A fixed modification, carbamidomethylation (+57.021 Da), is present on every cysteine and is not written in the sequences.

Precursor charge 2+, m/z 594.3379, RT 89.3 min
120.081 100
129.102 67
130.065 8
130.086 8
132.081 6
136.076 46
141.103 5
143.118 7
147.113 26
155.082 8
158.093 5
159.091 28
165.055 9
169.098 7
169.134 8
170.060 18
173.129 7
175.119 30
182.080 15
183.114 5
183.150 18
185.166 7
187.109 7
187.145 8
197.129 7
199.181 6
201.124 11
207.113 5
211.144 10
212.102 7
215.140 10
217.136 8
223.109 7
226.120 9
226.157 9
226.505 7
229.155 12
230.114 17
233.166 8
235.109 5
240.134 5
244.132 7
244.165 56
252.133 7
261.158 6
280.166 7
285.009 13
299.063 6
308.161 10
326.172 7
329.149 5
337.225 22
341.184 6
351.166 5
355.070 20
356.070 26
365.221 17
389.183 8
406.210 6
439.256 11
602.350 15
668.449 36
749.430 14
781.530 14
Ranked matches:
1. (-17.03)-QTLLFSATVPK - 98%
PTMs: cyclisation to pyroglutamate on the N-terminus | Chemical formula: C56H90N12O16 | Explained intensity: 35% | Cleavages seen: 5 of 10 | Stretches of unproven order: Q1-L3, S6-V9
Identified fragments: {"y1": 147.113, "y2": 244.165, "y6": 602.350, "y7": 749.430, "b3": 326.172, "b4": 439.256, "y1-H2O": 129.102, "y1-NH3": 130.086, "y2-H2O": 226.157, "b3-H2O": 308.161, "Imm-F": 120.081}

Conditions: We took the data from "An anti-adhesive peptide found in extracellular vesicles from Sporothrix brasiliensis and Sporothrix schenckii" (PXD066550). In terms of species, the sample is from Sporothrix sp. The sample was digested using trypsin. Instrument: Orbitrap Exploris 480 (fragmentation by HCD).